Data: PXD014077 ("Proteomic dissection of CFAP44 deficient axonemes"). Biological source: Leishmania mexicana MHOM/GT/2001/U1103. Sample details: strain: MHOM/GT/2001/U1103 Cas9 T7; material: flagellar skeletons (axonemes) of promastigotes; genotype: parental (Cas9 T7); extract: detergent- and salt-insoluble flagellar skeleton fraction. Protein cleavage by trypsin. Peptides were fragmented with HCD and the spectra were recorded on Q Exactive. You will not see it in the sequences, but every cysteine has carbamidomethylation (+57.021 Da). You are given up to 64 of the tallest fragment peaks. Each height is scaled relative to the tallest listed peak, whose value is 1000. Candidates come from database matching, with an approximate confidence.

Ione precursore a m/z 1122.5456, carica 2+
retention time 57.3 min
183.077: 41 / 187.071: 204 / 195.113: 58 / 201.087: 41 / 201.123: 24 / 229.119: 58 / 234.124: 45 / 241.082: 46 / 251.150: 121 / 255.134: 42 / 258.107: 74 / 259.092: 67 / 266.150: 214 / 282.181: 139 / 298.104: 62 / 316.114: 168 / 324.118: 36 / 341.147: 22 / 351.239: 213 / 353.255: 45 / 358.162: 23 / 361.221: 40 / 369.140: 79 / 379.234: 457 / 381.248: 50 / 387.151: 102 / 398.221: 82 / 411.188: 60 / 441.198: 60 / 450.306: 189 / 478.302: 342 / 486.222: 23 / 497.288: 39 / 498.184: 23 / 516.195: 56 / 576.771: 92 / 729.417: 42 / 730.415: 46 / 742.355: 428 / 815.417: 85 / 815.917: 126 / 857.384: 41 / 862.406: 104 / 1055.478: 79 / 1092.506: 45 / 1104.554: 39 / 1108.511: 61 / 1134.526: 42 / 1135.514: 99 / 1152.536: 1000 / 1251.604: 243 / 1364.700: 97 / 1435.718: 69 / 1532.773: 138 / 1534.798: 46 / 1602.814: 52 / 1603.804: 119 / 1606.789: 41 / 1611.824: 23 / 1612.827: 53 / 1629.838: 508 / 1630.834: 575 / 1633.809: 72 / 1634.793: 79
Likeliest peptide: EAGEEVPPAIVPPTDAYTTMR (confident, 99%)
Chemical formula: C98H154N24O34S | Backbone bonds with an ion: 13 of 20 | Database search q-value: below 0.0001 | Protein's organism: Leishmania mexicana
What each peak is:
183.077 b2-H2O
187.071 int GE
195.113 int PP
201.087 b2
201.123 int EV-CO
229.119 int EV
241.082 int EE-H2O
258.107 b3
259.092 int EE
266.150 int PPA
282.181 int PAI
298.104 int GEE-H2O
316.114 int GEE
358.162 int EEV
369.140 b4-H2O
379.234 int PPAI
381.248 int PAIV
387.151 b4
411.188 int PPTD
478.302 int PPAIV
498.184 b5-H2O
516.195 b5
576.771 y10++
742.355 y6
815.417 y15++
815.917 y15++ 13C
857.384 y7
862.406 b9-H2O
1055.478 y9
1134.526 y10-H2O
1135.514 y10-NH3
1152.536 y10
1251.604 y11
1364.700 y12
1435.718 y13
1532.773 y14
1611.824 y15-H2O
1612.827 y15-NH3
1629.838 y15
1630.834 y15 13C